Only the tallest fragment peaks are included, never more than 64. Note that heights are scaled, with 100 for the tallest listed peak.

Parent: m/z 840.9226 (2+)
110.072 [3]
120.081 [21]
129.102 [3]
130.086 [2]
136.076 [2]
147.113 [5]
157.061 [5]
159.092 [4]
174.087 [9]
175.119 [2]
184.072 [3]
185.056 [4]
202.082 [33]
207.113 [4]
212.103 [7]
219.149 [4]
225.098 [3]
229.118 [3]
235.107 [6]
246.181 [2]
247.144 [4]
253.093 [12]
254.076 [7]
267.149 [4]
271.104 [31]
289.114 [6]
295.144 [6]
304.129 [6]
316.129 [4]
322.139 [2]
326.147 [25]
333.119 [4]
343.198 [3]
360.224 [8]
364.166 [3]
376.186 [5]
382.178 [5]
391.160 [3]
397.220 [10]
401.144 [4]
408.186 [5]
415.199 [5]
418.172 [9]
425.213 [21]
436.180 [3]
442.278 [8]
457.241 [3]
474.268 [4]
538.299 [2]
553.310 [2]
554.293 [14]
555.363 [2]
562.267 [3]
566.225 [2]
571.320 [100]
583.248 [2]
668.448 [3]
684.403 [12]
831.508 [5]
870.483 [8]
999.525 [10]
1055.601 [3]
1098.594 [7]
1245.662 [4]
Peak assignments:
immonium F 120.081
y1-H2O 129.102
y1-NH3 130.086
y1 147.113
immonium W 159.092
a2 174.087
b2-H2O 184.072
b2-NH3 185.056
b2 202.082
internal SF-CO 207.113
internal PN 212.103
internal FV-CO 219.149
internal VE 229.118
internal SF 235.107
y2 246.181
internal FV 247.144
internal FF-CO 267.149
b3-H2O 271.104
b3 289.114
internal FF 295.144
internal SSF-H2O 304.129
internal EW 316.129
internal SSF 322.139
internal PNN 326.147
y3-NH3 343.198
y3 360.224
internal SFF-H2O 364.166
internal FVE 376.186
internal SFF 382.178
internal WIP 397.220
a4 408.186
internal VEW 415.199
b4-H2O 418.172
internal PNNV 425.213
b4 436.180
y4-NH3 457.241
y4 474.268
y5-NH3 554.293
internal FVEW 562.267
b5-NH3 566.225
y5 571.320
b5 583.248
y6 684.403
y7 870.483
y8 999.525
y9 1098.594
y10 1245.662
Possible peptides: {"NSSFFVEWIPNNVK": "high, 99%"}
Mods: none | Calculated mass: 1679.8308 Da | Precursor error: -0.1 ppm | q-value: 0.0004 | Order not fixed by the main ion series: N1-S2

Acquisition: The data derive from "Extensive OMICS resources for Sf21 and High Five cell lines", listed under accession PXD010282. Species listed for the study: Spodoptera frugiperda and Trichoplusia ni. Conditions of this sample: strain: Sf21; material: cells; extract: tryptic peptides, high pH reversed-phase prefractionated; method: MaxQuant Andromeda peak list, HCD FTMS. Proteolytic enzyme: trypsin. These are deconvoluted peaks, so an ion of higher charge, the precursor included, can appear at its 1+ m/z.